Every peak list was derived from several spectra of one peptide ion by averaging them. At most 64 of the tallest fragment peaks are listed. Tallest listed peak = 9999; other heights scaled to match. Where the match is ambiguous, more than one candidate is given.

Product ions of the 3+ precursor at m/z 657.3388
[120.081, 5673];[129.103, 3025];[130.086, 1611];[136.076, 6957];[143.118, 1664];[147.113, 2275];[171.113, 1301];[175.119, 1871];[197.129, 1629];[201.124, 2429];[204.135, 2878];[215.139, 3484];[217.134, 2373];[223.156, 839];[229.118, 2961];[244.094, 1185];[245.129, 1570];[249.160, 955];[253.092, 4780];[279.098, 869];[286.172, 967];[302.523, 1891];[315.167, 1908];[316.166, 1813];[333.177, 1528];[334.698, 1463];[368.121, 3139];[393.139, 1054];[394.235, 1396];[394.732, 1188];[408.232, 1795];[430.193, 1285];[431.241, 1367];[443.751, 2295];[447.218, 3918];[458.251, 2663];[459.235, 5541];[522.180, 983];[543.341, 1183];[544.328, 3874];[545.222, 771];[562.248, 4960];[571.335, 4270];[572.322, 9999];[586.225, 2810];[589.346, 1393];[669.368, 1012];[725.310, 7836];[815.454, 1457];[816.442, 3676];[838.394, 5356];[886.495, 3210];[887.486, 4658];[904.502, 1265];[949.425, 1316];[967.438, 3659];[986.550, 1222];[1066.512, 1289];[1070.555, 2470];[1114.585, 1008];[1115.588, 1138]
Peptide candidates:
1. QPLHIPFAVELYDNEGK - 99%
PTMs: none
Elemental formula: C91H136N22O27
Monoisotopic mass: 1968.9945 Da
Backbone bonds with an ion: 10 of 16
Residues whose order the peaks leave open: Q1-I5, P6-A8
Peak identities:
F immonium 120.081
y(1)-H2O 129.103
y(1)-NH3 130.086
Y immonium 136.076
internal-AV-CO 143.118
y(1) 147.113
internal-AV 171.113
internal-VE-CO 201.124
y(2) 204.135
internal-PF-CO 217.134
internal-VE 229.118
internal-NE 244.094
internal-PF 245.129
internal-YD 279.098
b(5)-H2O++ 286.172
y(3)-H2O 315.167
internal-PFA 316.166
y(3) 333.177
b(6)-H2O++ 334.698
internal-YDN 393.139
b(7)-H2O++ 408.232
y(4)-NH3 430.193
b(8)-H2O++ 443.751
y(4) 447.218
b(4)-H2O 458.251
b(4)-NH3 459.235
internal-YDNE 522.180
y(5)-NH3 545.222
y(5) 562.248
b(5)-H2O 571.335
b(5)-NH3 572.322
b(5) 589.346
b(6)-NH3 669.368
y(6) 725.310
b(7)-H2O 815.454
b(7)-NH3 816.442
y(7) 838.394
b(8)-H2O 886.495
b(8)-NH3 887.486
b(8) 904.502
y(8)-H2O 949.425
y(8) 967.438
b(9)-NH3 986.550
y(9) 1066.512
b(10)-NH3 1115.588

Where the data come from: The analysed material came from Escherichia coli. Spectra were acquired by HCD fragmentation.